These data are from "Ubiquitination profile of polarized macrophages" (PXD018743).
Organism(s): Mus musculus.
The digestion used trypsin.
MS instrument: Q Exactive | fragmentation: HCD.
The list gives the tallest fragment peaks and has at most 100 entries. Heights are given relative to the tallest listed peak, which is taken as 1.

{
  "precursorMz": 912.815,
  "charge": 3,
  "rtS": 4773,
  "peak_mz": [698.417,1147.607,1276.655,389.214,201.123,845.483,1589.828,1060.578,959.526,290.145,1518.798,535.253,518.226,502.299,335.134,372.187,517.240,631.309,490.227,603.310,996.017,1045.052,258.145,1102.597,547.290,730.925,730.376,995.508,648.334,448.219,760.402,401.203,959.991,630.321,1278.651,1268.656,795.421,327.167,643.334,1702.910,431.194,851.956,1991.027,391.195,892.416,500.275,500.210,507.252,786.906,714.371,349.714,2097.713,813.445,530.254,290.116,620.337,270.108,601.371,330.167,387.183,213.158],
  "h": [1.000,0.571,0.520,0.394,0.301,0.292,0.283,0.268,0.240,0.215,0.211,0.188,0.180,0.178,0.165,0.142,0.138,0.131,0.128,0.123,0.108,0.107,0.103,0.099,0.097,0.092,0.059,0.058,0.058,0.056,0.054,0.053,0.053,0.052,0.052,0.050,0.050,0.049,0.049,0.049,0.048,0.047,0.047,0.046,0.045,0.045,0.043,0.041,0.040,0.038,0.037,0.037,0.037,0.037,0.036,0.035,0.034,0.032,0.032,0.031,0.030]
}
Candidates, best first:
* SLGNYLVASEIAK(gg)ESTNFPVIVDR	0.99
Modified residues: a diglycine remnant of ubiquitin on K13
Elemental formula: C121H194N32O40
Calculated mass: 2735.4130 Da
Explained intensity: 84%
Backbone bonds with an ion: 20 of 23
From protein: UMP-CMP kinase 2, mitochondrial (Cmpk2, Q3U5Q7)
Location: 308-331
Species: Mus musculus
Neutral mass: 2735.423 Da
Order not fixed by the main ion series: S1-L2, S9-E10, D23-R24
Peak labels:
| m/z | ion |
|---|---|
| 698.417 | y6 |
| 1147.607 | b11 |
| 1276.655 | y11 |
| 389.214 | y3 |
| 201.123 | b2 |
| 845.483 | y7 |
| 1589.828 | b14 |
| 1060.578 | y9 |
| 959.526 | y8 |
| 290.145 | y2 |
| 1518.798 | y12 |
| 535.253 | b5 |
| 518.226 | b5-NH3 |
| 502.299 | y4 |
| 335.134 | internal GNY |
| 372.187 | b4 |
| 517.240 | b5-H2O |
| 631.309 | b6-NH3 |
| 996.017 | y17^2 M+1 |
| 1045.052 | y18^2 |
| 258.145 | b3 |
| 730.376 | b7-NH3 |
| 995.508 | y17^2 |
| 648.334 | b6 |
| 448.219 | internal LGNY |
| 401.203 | internal ASEI |
| 959.991 | y16^2 |
| 630.321 | b6-H2O |
| 1268.656 | y22^2 |
| 795.421 | b14^2 |
| 1702.910 | y14 |
| 851.956 | y14^2 |
| 391.195 | internal NYL |
| 786.906 | b14-NH3^2 |
| 349.714 | y6^2 |
| 530.254 | internal AK(gg)ES |
| 620.337 | a6 |
| 601.371 | y5 |
| 330.167 | internal SEI |
| 213.158 | internal LV |